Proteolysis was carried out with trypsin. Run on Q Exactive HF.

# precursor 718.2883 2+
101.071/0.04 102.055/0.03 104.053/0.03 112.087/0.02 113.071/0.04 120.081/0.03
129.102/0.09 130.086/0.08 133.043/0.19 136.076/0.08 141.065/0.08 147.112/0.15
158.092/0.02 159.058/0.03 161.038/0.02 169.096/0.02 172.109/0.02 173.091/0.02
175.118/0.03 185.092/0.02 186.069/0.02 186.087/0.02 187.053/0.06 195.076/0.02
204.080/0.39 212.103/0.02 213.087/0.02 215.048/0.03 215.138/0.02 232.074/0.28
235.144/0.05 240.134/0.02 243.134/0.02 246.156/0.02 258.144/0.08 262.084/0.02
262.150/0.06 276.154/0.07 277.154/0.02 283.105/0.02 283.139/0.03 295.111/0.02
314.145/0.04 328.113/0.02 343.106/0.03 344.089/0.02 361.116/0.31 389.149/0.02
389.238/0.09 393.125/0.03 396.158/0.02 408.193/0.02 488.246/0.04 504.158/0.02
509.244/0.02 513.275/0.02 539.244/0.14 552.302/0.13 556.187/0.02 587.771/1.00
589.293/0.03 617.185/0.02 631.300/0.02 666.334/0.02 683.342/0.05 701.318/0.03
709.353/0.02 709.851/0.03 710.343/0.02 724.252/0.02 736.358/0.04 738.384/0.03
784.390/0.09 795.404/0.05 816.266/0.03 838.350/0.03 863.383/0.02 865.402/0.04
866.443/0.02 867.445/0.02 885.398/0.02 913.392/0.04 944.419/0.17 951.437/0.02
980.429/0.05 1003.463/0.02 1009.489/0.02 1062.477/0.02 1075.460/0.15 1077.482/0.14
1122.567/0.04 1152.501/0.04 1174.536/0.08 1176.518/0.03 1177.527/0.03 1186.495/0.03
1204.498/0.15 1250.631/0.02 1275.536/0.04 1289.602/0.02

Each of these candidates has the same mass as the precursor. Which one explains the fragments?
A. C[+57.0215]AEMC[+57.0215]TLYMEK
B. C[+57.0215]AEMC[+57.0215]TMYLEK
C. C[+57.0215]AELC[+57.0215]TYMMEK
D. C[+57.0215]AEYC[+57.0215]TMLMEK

Option B: C[+57.0215]AEMC[+57.0215]TMYLEK. Matched b and y fragment ions: 10 for A, 12 for B, 7 for C and 7 for D.

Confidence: 99%
Explained peaks: immonium E (102.055), immonium M (104.053), y1-H2O (129.102), y1-NH3 (130.086), a1 (133.043), immonium Y (136.076), y1 (147.112), a2 (204.080), int(LE-CO) (215.138), b2 (232.074), int(LE) (243.134), y2-H2O (258.144), int(C[+57.0215]T) (262.084), y2 (276.154), int(YL) (277.154), int(MY) (295.111), b3-H2O (343.106), b3 (361.116), y3 (389.238), int(MC[+57.0215]T) (393.125), int(TMY) (396.158), int(MYL) (408.193), int(TMYL) (509.244), y4 (552.302), int(C[+57.0215]TMY) (556.187), y5 (683.342), y6 (784.390), y7 (944.419), y8 (1075.460), y9-H2O (1186.495), y9 (1204.498), y10 (1275.536)
Probably co-isolated: YVPPDEFTPESR [z=2] - y1 (175.118), y2 (262.150), y4 (488.246), y5 (589.293), y6 (736.358), y7 (865.402), y8 (980.429), y9 (1077.482), y10 (1174.536)